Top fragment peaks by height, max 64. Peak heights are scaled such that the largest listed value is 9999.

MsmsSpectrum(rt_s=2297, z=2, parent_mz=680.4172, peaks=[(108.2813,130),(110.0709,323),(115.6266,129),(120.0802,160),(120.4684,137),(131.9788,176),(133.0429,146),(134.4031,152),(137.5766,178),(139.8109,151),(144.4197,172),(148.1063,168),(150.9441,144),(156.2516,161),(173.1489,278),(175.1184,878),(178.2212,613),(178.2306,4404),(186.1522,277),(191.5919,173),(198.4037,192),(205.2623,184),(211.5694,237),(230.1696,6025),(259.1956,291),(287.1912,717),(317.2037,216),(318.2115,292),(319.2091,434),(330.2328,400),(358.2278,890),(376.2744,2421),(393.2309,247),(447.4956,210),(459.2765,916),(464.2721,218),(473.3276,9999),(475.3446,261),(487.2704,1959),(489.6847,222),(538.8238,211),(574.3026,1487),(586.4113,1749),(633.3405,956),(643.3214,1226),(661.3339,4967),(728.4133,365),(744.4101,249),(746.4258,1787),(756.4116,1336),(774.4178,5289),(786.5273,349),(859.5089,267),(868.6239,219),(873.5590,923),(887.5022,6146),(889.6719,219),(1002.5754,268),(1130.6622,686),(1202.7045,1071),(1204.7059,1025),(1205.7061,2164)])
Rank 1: (tmt)-GAESSILPK(tmt)
Estimated confidence: 99%
Formula: C55[13C]8H108N12[15N]2O18; Calculated monoisotopic mass: 1358.8175 Da; Precursor error: +1.7 ppm; Matched intensity: 73%; Bond coverage: 8 of 8; Precursor neutral mass: 1358.820 Da
Fragment assignments: 230.1696 = whole tag, 259.1956 = a1, 287.1912 = b1, 330.2328 = a2, 358.2278 = b2, 376.2744 = y1, 459.2765 = a3, 473.3276 = y2, 487.2704 = b3, 574.3026 = b4, 586.4113 = y3, 633.3405 = a5, 643.3214 = b5-H2O, 661.3339 = b5, 746.4258 = a6, 756.4116 = b6-H2O, 774.4178 = b6, 786.5273 = y5, 859.5089 = a7, 873.5590 = y6, 887.5022 = b7

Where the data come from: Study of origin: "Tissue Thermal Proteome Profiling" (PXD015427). Material from Rattus norvegicus was analysed. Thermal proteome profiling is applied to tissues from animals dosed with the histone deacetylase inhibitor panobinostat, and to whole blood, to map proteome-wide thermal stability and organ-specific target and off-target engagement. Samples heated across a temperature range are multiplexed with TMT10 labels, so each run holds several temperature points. The proteins underwent trypsin digestion. Setup: Q Exactive, HCD.